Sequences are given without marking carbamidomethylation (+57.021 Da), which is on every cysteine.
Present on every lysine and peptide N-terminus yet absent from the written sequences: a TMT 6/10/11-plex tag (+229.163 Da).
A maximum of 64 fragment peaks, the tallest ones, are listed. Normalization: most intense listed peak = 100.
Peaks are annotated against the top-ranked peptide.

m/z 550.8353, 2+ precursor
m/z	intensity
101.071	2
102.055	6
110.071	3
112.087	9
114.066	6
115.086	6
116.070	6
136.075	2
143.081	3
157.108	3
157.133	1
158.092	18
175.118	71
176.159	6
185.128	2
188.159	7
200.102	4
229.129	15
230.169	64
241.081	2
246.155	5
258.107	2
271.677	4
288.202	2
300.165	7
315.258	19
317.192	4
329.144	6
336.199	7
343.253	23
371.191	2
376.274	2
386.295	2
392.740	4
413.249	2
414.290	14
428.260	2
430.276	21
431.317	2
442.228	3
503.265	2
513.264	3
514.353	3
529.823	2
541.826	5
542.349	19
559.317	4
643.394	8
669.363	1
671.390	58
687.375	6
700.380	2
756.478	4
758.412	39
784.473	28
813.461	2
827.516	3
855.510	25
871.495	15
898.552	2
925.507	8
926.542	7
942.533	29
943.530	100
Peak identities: 175.118: y1+ +R; 246.155: y2+ +A; 317.192: y3+ +A; 430.276: y4+ +L; 559.317: y5+ +E; 687.375: y6+ +Q; 758.412: y7+ +A; 343.253: b1+ +I; 414.290: b2+ +A; 542.349: b3+ +Q; 671.390: b4+ +E; 784.473: b5+ +L; 855.510: b6+ +A; 926.542: b7+ +A; 157.108: y1-H2O+; 158.092: y1-NH3+; 229.129: y2-NH3+; 300.165: y3-NH3+; 413.249: y4-NH3+; 669.363: y6-H2O+; 315.258: a1+; 386.295: a2+; 514.353: a3+; 643.394: a4+; 756.478: a5+; 827.516: a6+; 898.552: a7+; 541.826: precursor-H2O++; 115.086: internal AA-CO; 143.081: internal AA; 157.133: internal LA-CO; 185.128: internal LA; 200.102: internal AQ; 258.107: internal QE; 329.144: internal AQE; 371.191: internal QEL; 442.228: internal AQEL; 101.071: Imm-Q; 102.055: Imm-E; 112.087: Imm-R-NH3; 230.169: intact tag
Candidate: IAQELAAR
Estimated confidence: confident, 99%
Mods: only the fixed ones
Precursor error: +0.7 ppm
Matched intensity: 71%

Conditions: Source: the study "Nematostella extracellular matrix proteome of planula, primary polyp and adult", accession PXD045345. The sample analysed here came from Nematostella vectensis. Sample conditions: material: decellularized mesoglea (extracellular matrix). Enzyme used for proteolysis: trypsin. The spectra were recorded on Q Exactive.